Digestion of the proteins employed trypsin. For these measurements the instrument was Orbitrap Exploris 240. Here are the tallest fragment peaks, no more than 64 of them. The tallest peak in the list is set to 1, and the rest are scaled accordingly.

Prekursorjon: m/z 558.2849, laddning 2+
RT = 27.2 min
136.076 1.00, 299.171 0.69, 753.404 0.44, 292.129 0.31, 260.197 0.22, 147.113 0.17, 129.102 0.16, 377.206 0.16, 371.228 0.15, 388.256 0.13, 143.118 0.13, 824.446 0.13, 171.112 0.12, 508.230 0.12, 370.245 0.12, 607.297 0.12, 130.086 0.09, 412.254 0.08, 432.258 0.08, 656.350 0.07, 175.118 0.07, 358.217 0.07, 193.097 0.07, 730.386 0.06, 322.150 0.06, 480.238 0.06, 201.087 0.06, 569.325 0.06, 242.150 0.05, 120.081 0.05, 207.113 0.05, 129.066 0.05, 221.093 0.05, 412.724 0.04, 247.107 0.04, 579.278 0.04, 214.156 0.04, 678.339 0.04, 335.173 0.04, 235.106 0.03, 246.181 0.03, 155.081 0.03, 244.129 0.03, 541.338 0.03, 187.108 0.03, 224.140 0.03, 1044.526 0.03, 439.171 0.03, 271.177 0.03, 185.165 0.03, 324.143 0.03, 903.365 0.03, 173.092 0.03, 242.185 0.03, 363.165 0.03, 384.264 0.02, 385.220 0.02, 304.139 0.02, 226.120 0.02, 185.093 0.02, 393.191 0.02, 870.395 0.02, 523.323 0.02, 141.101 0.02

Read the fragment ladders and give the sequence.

Precursor neutral mass is 1114.555 Da (m/z 558.2849, charge state 2+).

Starting from water plus a proton (19.018), the y series reads from the C-terminus:
y1 147.113: +128.095 = K
y2 246.181: +99.068 = V
y3 432.258: +186.077 = W
y4 569.325: +137.067 = H
y5 656.350: +87.025 = S
y6 753.404: +97.054 = P
y7 824.446: +71.042 = A
y9 1044.526: +220.080 = a gap that fits G + Y (order open)
Last y -> MH+ (whole peptide): 71.04 = A

Take a proton (1.007) as the start and read the b series from the N-terminus:
b 129.066: +128.059 = a gap that fits Q, or A + G (order open)
b 292.129: +163.063 = Y
b 363.165: +71.036 = A
b 870.395: +507.230 = an unread stretch
How far from the last b ion to MH+ minus water? 227.16 = a gap that fits A + R, or K + V (order open)

Joining the ladders at b 129.066 and y 1044.526: 57.02 = G

For the matched peptide, AGYAPSHWVK, the calculated mass is 1114.556 Da.

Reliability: confident
Annotation:
* 129.066 = b2
* 129.102 = y1-H2O
* 130.086 = y1-NH3
* 136.076 = immonium Y
* 147.113 = y1
* 185.093 = internal PS
* 193.097 = internal GY-CO
* 207.113 = internal YA-CO
* 221.093 = internal GY
* 235.106 = internal YA
* 246.181 = y2
* 292.129 = b3
* 304.139 = internal PSH-H2O
* 322.150 = internal PSH
* 324.143 = internal HW
* 335.173 = a4
* 363.165 = b4
* 377.206 = y6²⁺
* 393.191 = internal APSH
* 412.724 = y7²⁺
* 432.258 = y3
* 508.230 = internal PSHW
* 569.325 = y4
* 607.297 = internal PSHWV
* 656.350 = y5
* 753.404 = y6
* 824.446 = y7
* 870.395 = b8
* 1044.526 = y9